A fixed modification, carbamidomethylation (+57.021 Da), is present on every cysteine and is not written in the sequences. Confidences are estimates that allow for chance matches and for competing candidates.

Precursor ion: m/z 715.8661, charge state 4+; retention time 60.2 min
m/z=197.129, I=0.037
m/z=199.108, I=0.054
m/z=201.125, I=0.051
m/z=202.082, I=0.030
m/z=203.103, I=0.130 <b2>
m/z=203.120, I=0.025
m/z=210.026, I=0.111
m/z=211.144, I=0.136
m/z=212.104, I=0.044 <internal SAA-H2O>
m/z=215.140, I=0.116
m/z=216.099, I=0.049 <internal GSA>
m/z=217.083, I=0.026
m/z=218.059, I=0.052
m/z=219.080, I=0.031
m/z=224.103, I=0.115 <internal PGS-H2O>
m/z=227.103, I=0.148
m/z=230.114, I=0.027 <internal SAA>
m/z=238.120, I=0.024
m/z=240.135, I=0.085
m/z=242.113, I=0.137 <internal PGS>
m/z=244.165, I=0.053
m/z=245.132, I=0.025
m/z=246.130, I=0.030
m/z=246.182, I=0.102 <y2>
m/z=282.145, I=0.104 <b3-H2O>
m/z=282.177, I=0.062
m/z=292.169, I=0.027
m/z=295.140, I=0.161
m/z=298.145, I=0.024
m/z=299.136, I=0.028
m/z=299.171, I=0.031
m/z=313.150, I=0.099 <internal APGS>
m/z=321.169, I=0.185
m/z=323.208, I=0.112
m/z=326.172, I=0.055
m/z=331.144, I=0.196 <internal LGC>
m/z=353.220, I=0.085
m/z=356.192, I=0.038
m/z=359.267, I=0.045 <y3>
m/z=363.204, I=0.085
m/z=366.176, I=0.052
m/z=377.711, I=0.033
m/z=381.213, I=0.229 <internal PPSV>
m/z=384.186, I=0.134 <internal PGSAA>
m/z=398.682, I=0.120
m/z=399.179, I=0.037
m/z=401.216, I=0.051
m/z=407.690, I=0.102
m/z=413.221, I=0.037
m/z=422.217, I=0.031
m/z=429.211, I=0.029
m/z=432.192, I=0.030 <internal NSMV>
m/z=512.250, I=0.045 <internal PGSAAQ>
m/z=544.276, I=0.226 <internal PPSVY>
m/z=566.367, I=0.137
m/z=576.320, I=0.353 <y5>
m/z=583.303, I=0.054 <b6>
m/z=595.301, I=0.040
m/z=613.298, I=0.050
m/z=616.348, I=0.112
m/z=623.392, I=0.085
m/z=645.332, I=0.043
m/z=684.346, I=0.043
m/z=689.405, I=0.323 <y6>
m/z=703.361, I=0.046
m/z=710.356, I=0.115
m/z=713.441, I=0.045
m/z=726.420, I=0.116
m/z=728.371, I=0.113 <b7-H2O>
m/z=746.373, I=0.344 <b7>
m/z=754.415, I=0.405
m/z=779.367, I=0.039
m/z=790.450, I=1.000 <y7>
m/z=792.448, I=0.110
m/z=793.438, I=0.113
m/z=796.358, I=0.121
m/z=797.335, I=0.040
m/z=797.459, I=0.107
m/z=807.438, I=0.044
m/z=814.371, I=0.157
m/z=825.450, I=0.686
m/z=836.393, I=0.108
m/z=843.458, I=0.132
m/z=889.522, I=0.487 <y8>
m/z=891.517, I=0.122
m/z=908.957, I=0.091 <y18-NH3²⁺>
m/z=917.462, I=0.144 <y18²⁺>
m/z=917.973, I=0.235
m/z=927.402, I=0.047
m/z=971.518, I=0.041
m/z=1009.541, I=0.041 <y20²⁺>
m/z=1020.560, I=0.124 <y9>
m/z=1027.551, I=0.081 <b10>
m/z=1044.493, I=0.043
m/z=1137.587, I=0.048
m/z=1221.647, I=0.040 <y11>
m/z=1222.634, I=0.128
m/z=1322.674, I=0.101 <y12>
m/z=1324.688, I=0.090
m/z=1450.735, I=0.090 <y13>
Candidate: TTPPSVYPLAPGSAAQTNSMVTLGCLVK (confidence 0.99)
PTMs: only the fixed ones
Monoisotopic mass: 2859.4511 Da
Cleavages seen: 15 of 27
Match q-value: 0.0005
Neutral mass: 2859.435 Da

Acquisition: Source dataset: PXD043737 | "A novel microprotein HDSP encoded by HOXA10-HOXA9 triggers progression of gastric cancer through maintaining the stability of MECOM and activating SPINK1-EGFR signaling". In terms of species, the sample is from Homo sapiens. Cleavage enzyme: trypsin. Note that the data were acquired on Q Exactive HF with HCD fragmentation.